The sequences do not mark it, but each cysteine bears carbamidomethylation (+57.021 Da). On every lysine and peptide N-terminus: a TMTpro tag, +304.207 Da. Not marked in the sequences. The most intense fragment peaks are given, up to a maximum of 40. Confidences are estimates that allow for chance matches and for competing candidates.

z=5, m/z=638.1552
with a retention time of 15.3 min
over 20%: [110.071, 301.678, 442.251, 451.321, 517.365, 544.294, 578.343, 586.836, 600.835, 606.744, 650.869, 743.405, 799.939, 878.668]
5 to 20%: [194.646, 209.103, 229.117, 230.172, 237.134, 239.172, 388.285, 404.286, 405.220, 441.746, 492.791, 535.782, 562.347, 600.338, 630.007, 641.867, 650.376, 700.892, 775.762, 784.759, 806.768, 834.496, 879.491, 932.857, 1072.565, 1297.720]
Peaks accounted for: imm H 110.071, HA internal 209.103, VE internal 229.117, VH internal 237.134, b1 404.286, b5^2 442.251, y1 451.321, b2 517.365, b7-17^2 535.782, b7^2 544.294, y2 562.347, b8^2 600.835, y15^3 630.007, b9-17^2 641.867, b9^2 650.376, b11^2 743.405, b19^3 784.759, b12^2 799.939, y20^3 806.768
Top hit: VIHDNFGIVEGLMTTVHAITATQ[-17.0265]K - moderate, 65%
Precursor neutral mass: 3185.740 Da

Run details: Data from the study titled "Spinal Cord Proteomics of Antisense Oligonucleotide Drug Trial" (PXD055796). The sample was prepared from Homo sapiens. Conditions of this sample: run type: fraction series; material: spinal cord tissue; extract: high-pH reversed-phase peptide fraction; fraction: 49. The protein sample was treated with trypsin for digestion. Acquisition details: instrument Orbitrap Astral, fragmentation HCD.